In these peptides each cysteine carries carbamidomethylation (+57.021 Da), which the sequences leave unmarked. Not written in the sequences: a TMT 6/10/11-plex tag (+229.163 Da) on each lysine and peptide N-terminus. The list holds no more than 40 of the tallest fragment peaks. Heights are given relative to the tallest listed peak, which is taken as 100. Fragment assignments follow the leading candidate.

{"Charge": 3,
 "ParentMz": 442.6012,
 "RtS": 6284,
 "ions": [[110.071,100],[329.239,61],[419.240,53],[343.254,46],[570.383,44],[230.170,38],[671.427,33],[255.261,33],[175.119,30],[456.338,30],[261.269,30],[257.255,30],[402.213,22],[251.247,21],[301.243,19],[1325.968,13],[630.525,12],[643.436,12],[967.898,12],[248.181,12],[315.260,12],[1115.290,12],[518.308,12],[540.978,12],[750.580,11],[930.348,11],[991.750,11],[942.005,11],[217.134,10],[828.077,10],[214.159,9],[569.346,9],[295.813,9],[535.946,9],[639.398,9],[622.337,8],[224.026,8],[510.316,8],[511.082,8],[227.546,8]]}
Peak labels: {"175.119": "y1", "419.240": "y3", "518.308": "y4", "343.254": "b1", "456.338": "b2", "570.383": "b3", "671.427": "b4", "402.213": "y3-NH3", "315.260": "a1", "643.436": "a4", "110.071": "H immonium", "230.170": "cleaved tag"}
Candidates:
#1 LLNTHVPFR [0.99]
PTMs: only the fixed ones
Intensity explained: 51%
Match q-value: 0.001
Protein: Sulfotransferase domain-containing protein (MGAL_10B087387, A0A8B6FJM3)
Position in protein: 104-112
Species: Mytilus galloprovincialis
Order not fixed by the main ion series: P7-F8

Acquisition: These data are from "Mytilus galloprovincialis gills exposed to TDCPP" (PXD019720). The sample material stems from Mytilus galloprovincialis. Sample details: run type: fraction series; material: gills; mixed conditions: control, solvent control (acetone) and TDCPP 10 µg/L at 7 and 28 days; extract: high pH reversed-phase peptide fraction; fraction: fraction 8. Proteolysis was carried out with trypsin. Instrument of acquisition: LTQ Orbitrap Elite.